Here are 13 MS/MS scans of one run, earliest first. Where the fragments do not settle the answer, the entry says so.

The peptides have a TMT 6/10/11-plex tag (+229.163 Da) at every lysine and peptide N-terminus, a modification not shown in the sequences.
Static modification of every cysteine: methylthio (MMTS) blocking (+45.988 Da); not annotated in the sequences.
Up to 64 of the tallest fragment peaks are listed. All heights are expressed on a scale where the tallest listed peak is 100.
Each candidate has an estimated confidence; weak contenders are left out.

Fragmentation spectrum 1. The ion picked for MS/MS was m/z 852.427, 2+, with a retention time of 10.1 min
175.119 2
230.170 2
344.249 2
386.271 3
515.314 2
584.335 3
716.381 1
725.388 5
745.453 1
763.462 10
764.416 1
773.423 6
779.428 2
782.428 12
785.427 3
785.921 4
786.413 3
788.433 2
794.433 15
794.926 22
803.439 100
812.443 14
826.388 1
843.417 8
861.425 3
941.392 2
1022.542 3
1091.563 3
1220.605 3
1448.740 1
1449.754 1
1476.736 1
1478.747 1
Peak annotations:
  175.119 y1
  763.462 y5
  1022.542 y8
  386.271 b1
  515.314 b2
  941.392 b6
  745.453 y5-H2O
  1091.563 y9-H3PO4
  1220.605 y10-H3PO4
  584.335 b3-H3PO4
  716.381 b10-H3PO4++
  803.439 precursor-H3PO4++
  843.417 precursor-H2O++
  230.170 cleaved tag
Possible identities:
* RES[Phospho]SGDSKGSR, probability 95%
Modifications: phosphorylation on S3 | Explained intensity: 59% | Cleavages seen: 5 of 10 | Species: Mus musculus | Precursor neutral mass: 1702.839 Da

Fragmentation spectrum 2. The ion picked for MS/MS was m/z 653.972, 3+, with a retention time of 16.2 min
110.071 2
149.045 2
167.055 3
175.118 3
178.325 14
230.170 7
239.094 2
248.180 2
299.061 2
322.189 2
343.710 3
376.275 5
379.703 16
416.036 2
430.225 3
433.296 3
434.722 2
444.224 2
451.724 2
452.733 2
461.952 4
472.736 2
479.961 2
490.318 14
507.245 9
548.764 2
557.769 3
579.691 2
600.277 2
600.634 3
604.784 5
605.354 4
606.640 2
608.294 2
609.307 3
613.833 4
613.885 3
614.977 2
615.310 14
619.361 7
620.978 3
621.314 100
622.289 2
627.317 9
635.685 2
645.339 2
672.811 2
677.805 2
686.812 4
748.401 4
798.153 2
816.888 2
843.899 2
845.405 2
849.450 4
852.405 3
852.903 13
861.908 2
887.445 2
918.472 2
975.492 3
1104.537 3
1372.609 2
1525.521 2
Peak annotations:
  376.275 y1
  433.296 y2
  490.318 y3
  619.361 y4
  748.401 y5
  849.450 y6
  322.189 b4++
  379.703 b5++
  887.445 b6
  444.224 b6++
  472.736 b7++
  918.472 y7-H3PO4
  975.492 y8-H3PO4
  1104.537 y9-H3PO4
  507.245 b8-H3PO4++
  557.769 b9-H3PO4++
  622.289 b10-H3PO4++
  1372.609 b11-H3PO4
  686.812 b11-H3PO4++
  621.314 precursor-H3PO4+++
  230.170 cleaved tag
Possible identities:
* GRAEDEGS[Phospho]TEEGGK, probability 99%
Modifications: phosphorylation on S8 | Explained intensity: 58% | Cleavages seen: 10 of 13 | Species: Mus musculus | Precursor neutral mass: 1958.894 Da

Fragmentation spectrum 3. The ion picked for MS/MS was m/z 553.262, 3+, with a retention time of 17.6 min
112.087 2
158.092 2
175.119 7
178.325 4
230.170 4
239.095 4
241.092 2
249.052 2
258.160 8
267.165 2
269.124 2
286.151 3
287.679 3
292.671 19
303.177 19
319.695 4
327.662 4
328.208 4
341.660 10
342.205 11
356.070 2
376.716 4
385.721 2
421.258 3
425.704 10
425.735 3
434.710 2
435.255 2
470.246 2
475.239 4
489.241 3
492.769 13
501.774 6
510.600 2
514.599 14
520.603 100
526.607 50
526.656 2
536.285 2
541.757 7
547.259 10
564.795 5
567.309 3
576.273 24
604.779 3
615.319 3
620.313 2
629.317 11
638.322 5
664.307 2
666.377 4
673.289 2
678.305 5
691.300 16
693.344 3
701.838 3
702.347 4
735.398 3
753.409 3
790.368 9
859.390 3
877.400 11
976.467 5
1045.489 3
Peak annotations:
  175.119 y1
  303.177 y2
  489.241 y4
  576.273 y5
  691.300 y6
  790.368 y7
  877.400 y8
  976.467 y9
  258.160 b2++
  341.660 b3++
  434.710 b5++
  541.757 b7++
  678.305 b10++
  158.092 y1-NH3
  286.151 y2-NH3
  673.289 y6-H2O
  859.390 y8-H2O
  1045.489 y10-H3PO4
  664.307 b3-H2O
  292.671 b3-H3PO4++
  342.205 b4-H3PO4++
  385.721 b5-H3PO4++
  425.704 b5-H2O++
  435.255 b6-H3PO4++
  475.239 b6-H2O++
  492.769 b7-H3PO4++
  536.285 b8-H3PO4++
  564.795 b9-H3PO4++
  604.779 b9-H2O++
  629.317 b10-H3PO4++
  693.344 b11-H3PO4++
  520.603 precursor-H3PO4+++
  547.259 precursor-H2O+++
  112.087 immonium R-NH3
  230.170 cleaved tag
Possible identities:
* ERS[Phospho]VSVDSGEQR, probability 99%
Modifications: phosphorylation on S3 | Explained intensity: 70% | Cleavages seen: 9 of 11 | Species: Mus musculus | Precursor neutral mass: 1656.764 Da

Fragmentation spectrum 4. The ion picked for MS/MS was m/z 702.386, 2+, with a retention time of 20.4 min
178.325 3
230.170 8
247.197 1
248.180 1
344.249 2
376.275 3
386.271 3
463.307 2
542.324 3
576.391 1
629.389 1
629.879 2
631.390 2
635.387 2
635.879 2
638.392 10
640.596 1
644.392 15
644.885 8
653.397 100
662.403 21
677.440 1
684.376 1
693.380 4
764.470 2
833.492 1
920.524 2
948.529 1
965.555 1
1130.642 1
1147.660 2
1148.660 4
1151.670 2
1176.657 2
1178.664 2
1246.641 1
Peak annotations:
  376.275 y1
  463.307 y2
  576.391 y3
  677.440 y4
  764.470 y5
  386.271 b1
  833.492 y6-H3PO4
  920.524 y7-H3PO4
  542.324 b3-H3PO4
  653.397 precursor-H3PO4++
  693.380 precursor-H2O++
  230.170 cleaved tag
Possible identities:
* RSS[Phospho]STISK, probability 65%
* RS[Phospho]SSTISK, probability 30%
Species: Mus musculus | Precursor neutral mass: 1402.757 Da

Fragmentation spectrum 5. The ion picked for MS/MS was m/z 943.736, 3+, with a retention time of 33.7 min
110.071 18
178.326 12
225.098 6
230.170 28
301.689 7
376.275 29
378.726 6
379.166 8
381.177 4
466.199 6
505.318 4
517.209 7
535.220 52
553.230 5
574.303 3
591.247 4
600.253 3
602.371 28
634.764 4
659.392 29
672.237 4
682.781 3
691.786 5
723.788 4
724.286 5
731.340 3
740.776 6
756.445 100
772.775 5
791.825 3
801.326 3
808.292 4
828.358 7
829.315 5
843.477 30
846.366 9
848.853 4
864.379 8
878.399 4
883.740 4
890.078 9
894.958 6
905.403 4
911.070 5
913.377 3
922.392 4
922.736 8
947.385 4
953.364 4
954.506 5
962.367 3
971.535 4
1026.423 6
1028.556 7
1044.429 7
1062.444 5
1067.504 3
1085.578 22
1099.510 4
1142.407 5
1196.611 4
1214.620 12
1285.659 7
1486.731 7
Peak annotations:
  376.275 y1
  505.318 y2
  602.371 y3
  301.689 y3++
  659.392 y4
  756.445 y5
  378.726 y5++
  843.477 y6
  971.535 y7
  1028.556 y8
  1085.578 y9
  1214.620 y10
  1285.659 y11
  1486.731 y13
  379.166 b1
  466.199 b2
  829.315 b5
  672.237 b9++
  772.775 b11++
  808.292 b12++
  954.506 y7-NH3
  1196.611 y10-H2O
  535.220 b3-H3PO4
  731.340 b5-H3PO4
  846.366 b6-H3PO4
  1142.407 b8-CH4SO
  723.788 b11-H3PO4++
  801.326 a5
  911.070 precursor-H3PO4+++
  225.098 internal-HS
  381.177 internal-PGPE
  110.071 immonium H
  230.170 cleaved tag
  724.286 b11-H3PO4++ isotope
Possible identities:
* CSS[Phospho]PVDM[Oxidation]DHSNAEGGQSPGPEK, probability 95%
Modifications: phosphorylation on S3 and oxidation on M7 | Explained intensity: 76% | Cleavages seen: 15 of 21 | Species: Mus musculus | Precursor neutral mass: 2828.186 Da

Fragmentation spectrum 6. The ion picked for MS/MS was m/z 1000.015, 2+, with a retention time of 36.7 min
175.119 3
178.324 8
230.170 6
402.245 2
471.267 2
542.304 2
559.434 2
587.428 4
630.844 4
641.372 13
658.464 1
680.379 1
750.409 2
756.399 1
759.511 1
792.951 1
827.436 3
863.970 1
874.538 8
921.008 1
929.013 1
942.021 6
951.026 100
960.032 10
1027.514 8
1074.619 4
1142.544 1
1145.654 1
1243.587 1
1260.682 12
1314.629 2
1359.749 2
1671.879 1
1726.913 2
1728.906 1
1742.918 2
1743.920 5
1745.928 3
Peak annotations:
  175.119 y1
  402.245 y3
  587.428 b1
  658.464 b2
  759.511 b3
  874.538 b4
  1074.619 b6
  1145.654 b7
  1260.682 b8
  630.844 b8++
  1359.749 b9
  680.379 b9++
  471.267 y4-H3PO4
  542.304 y5-H3PO4
  641.372 y6-H3PO4
  756.399 y7-H3PO4
  827.436 y8-H3PO4
  1027.514 y10-H3PO4
  1142.544 y11-H3PO4
  1243.587 y12-H3PO4
  1314.629 y13-H3PO4
  750.409 b11-H3PO4++
  863.970 b13-H3PO4++
  559.434 a1
  951.026 precursor-H3PO4++
  230.170 cleaved tag
Possible identities:
* KATDAEADVAS[Phospho]LNR, probability 99%
Modifications: phosphorylation on S11 | Explained intensity: 82% | Cleavages seen: 10 of 13 | Precursor neutral mass: 1998.015 Da

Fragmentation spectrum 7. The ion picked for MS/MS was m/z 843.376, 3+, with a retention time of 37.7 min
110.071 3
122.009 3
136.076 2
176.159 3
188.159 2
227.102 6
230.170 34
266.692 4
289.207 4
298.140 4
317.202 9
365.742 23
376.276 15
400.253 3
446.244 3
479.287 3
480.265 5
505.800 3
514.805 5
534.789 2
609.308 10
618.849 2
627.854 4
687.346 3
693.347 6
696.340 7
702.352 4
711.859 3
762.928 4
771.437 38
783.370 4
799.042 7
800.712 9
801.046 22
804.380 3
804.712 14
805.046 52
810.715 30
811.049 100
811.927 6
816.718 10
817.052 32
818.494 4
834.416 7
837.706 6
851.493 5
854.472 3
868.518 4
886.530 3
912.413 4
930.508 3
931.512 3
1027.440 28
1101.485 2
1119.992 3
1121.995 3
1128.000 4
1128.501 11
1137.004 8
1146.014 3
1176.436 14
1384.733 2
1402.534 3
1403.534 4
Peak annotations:
  376.276 y1
  266.692 y2++
  365.742 y4++
  317.202 b1
  480.265 b2
  609.308 b3
  696.340 b4
  783.370 b5
  912.413 b6
  1027.440 b7
  1176.436 b8
  1402.534 b10
  400.253 y5-H3PO4++
  886.530 y6-H3PO4
  479.287 y7-H3PO4++
  514.805 y8-H3PO4++
  627.854 y10-H3PO4++
  702.352 y11-H3PO4++
  289.207 a1
  810.715 precursor-H3PO4+++
  837.706 precursor-NH3+++
  298.140 internal-PEA
  136.076 immonium Y
  230.170 cleaved tag
  1403.534 b10 isotope
Possible identities:
* SYESSEDCPEAASS[Phospho]PTRK, probability 95%
Modifications: phosphorylation on S14 | Explained intensity: 37% | Cleavages seen: 12 of 17 | Species: Mus musculus | Precursor neutral mass: 2527.106 Da

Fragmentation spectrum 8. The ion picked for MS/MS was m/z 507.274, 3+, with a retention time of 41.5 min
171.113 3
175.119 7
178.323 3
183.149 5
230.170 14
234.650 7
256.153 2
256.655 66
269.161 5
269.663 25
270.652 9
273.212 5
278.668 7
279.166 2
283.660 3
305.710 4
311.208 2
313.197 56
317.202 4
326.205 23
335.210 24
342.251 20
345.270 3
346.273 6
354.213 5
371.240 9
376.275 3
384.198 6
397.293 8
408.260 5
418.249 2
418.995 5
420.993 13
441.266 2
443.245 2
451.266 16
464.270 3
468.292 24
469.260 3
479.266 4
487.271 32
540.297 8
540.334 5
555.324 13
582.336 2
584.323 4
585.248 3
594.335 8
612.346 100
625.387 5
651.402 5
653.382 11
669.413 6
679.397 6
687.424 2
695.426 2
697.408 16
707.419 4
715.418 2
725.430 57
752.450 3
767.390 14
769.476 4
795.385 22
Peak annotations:
  175.119 y1
  371.240 y3
  468.292 y4
  234.650 y4++
  555.324 y5
  612.346 y6
  725.430 y7
  317.202 b1
  418.249 b2
  585.248 b3
  795.385 b5
  354.213 y3-NH3
  451.266 y4-NH3
  269.161 y5-H2O++
  594.335 y6-H2O
  707.419 y7-H2O
  487.271 b3-H3PO4
  584.323 b4-H3PO4
  697.408 b5-H3PO4
  767.390 a5
  171.113 internal-IG
  230.170 cleaved tag
Possible identities:
* STS[Phospho]PIIGSPPVR, probability 98%
Modifications: phosphorylation on S3 | Explained intensity: 49% | Cleavages seen: 9 of 11 | Species: Mus musculus | Precursor neutral mass: 1518.800 Da

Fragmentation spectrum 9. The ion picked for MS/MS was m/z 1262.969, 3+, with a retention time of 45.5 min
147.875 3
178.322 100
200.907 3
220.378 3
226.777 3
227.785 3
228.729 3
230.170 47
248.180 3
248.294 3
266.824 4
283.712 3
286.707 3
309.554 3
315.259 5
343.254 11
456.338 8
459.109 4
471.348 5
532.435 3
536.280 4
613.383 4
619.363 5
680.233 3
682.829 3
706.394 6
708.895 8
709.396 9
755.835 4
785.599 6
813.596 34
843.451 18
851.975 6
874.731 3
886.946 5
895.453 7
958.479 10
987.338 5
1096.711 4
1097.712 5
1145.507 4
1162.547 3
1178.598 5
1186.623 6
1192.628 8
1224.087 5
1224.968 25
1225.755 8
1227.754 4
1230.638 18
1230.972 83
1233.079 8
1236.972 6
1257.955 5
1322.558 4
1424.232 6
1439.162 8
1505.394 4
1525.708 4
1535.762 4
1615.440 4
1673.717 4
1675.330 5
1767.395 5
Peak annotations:
  619.363 y3
  706.394 y4
  843.451 y5
  958.479 y6
  708.895 y8++
  895.453 y11++
  343.254 b1
  456.338 b2
  813.596 b3
  1096.711 b6
  1225.755 b7
  613.383 b7++
  886.946 y11-NH3++
  1535.762 b21-H3PO4++
  315.259 a1
  785.599 a3
  230.170 cleaved tag
  709.396 y8++ isotope
  1097.712 b6 isotope
Possible identities:
* LLKPGEEPS[Phospho]EYTDEEDTKDHSKQD, probability 40%
* LLKPGEEPSEY[Phospho]TDEEDTKDHSKQD, probability 25%
* LLKPGEEPSEYT[Phospho]DEEDTKDHSKQD, probability 20%
Species: Mus musculus | Precursor neutral mass: 3785.885 Da

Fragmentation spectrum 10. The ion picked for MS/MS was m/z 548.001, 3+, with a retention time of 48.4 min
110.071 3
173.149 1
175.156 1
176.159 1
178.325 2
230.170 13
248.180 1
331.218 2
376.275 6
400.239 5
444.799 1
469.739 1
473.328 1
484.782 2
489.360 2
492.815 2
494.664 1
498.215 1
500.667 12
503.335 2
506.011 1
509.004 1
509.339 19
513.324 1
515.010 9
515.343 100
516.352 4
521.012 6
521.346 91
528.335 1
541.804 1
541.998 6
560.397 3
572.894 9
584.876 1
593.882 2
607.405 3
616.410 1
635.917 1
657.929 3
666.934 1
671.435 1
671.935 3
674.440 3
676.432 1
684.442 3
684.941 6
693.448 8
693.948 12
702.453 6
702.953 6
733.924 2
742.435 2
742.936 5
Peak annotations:
  376.275 y1
  489.360 y2
  560.397 y3
  674.440 y4
  516.352 y5++
  572.894 y6++
  331.218 b1
  498.215 b2
  484.782 b4++
  541.804 b5++
  607.405 y7-H3PO4++
  400.239 b2-H3PO4
  513.324 b3-H3PO4
  492.815 b5-H3PO4++
  528.335 b6-H3PO4++
  584.876 b7-H3PO4++
  515.343 precursor-H3PO4+++
  541.998 precursor-H2O+++
  230.170 cleaved tag
Possible identities:
* TS[Phospho]LKNALK, probability 98%
Modifications: phosphorylation on S2 | Explained intensity: 43% | Cleavages seen: 7 of 7 | Species: Mus musculus | Precursor neutral mass: 1640.981 Da

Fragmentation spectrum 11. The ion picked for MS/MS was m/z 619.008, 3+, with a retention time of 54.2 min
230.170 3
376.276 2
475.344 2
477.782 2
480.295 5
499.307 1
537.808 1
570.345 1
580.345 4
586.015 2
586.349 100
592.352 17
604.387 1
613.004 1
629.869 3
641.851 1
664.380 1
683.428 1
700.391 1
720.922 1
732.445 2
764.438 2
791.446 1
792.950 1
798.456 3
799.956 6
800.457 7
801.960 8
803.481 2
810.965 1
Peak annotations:
  376.276 y1
  475.344 y2
  604.387 y3
  732.445 y5
  803.481 y6
  480.295 y7++
  537.808 y8++
  629.869 y10++
  664.380 y11-H3PO4++
  720.922 y12-H3PO4++
  499.307 b3-H3PO4
  570.345 b4-H3PO4
  683.428 b5-H3PO4
  798.456 b6-H3PO4
  477.782 b7-H3PO4++
  641.851 b11-H3PO4++
  586.349 precursor-H3PO4+++
  613.004 precursor-H2O+++
  230.170 cleaved tag
Possible identities:
* SLS[Phospho]AIDRAGAEVK, probability 98%
Modifications: phosphorylation on S3 | Explained intensity: 72% | Cleavages seen: 8 of 12 | Species: Mus musculus | Precursor neutral mass: 1854.002 Da

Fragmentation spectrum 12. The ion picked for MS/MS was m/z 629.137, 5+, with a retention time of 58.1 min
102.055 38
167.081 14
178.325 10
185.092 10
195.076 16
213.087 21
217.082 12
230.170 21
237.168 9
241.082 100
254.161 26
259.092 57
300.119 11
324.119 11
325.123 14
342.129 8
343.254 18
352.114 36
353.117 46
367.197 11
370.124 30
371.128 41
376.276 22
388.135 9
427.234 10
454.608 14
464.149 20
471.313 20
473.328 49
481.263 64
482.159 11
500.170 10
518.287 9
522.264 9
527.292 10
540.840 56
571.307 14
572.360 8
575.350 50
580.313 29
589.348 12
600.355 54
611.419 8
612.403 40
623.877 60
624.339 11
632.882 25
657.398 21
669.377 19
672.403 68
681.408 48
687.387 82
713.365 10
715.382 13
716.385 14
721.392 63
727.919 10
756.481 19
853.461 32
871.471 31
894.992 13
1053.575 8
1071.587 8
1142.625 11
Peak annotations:
  376.276 y1
  473.328 y2
  237.168 y2++
  756.481 y5
  540.840 y8++
  624.339 y9++
  721.392 y11++
  481.263 y11+++
  343.254 b1
  471.313 b2
  600.355 b3
  687.387 b4
  871.471 b6
  1071.587 b8
  1142.625 b9
  575.350 y9-H3PO4++
  623.877 y10-H3PO4++
  672.403 y11-H3PO4++
  894.992 y15-H3PO4++
  669.377 b4-H2O
  853.461 b6-H2O
  1053.575 b8-H2O
  572.360 a3
  167.081 internal-SP-H2O
  185.092 internal-SP
  217.082 internal-ES
  254.161 internal-RP
  102.055 immonium E
  230.170 cleaved tag
Possible identities:
* LQESPSLSALSETQPPS[Phospho]PARPSVPK, probability 99%
Modifications: phosphorylation on S17 | Explained intensity: 54% | Cleavages seen: 13 of 24 | Species: Mus musculus | Precursor neutral mass: 3140.649 Da

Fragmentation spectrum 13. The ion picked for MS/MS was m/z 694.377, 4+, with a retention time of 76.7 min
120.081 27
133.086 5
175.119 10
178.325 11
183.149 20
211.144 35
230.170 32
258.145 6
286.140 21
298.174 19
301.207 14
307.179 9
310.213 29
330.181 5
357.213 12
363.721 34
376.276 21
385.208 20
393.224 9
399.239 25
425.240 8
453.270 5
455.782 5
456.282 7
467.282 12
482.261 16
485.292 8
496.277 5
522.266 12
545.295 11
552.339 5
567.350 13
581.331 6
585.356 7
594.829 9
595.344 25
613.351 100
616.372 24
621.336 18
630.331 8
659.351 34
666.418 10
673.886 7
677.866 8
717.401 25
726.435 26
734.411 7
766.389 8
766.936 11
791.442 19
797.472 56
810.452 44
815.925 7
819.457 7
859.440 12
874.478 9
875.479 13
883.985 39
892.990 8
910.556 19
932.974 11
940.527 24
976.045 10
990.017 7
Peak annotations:
  175.119 y1
  393.224 y3
  522.266 y4
  621.336 y5
  791.442 y7
  766.389 y11++
  815.925 y12++
  859.440 y13++
  932.974 y14++
  301.207 b1
  485.292 b3
  613.351 b4
  726.435 b5
  797.472 b6
  910.556 b7
  874.478 y8-H3PO4
  616.372 y9-H3PO4++
  673.886 y10-H3PO4++
  766.936 y12-H3PO4++
  810.452 y13-H3PO4++
  883.985 y14-H3PO4++
  940.527 y15-H3PO4++
  976.045 y16-H3PO4++
  467.282 b3-H2O
  595.344 b4-H2O
  585.356 a4
  120.081 immonium F
  230.170 cleaved tag
Possible identities:
* APSQLALFSVSDKT[Phospho]GLVEFAR, probability 99%
Modifications: phosphorylation on T14 | Explained intensity: 55% | Cleavages seen: 14 of 20 | Species: Mus musculus | Precursor neutral mass: 2773.479 Da

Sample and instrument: The sample was prepared from Mus musculus. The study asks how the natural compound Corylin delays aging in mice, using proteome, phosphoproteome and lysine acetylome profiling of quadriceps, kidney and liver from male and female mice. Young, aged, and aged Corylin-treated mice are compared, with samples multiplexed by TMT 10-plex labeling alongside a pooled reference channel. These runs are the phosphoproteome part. Experimental condition: strain: C57BL/6J; material: quadriceps muscle; extract: TiO2 phosphopeptide enrichment (acetyl-lysine flow-through); sex: female; mixed groups: young, aged, aged + Corylin, pooled reference. Digestion protease: trypsin. Source instrument: Orbitrap Fusion Lumos.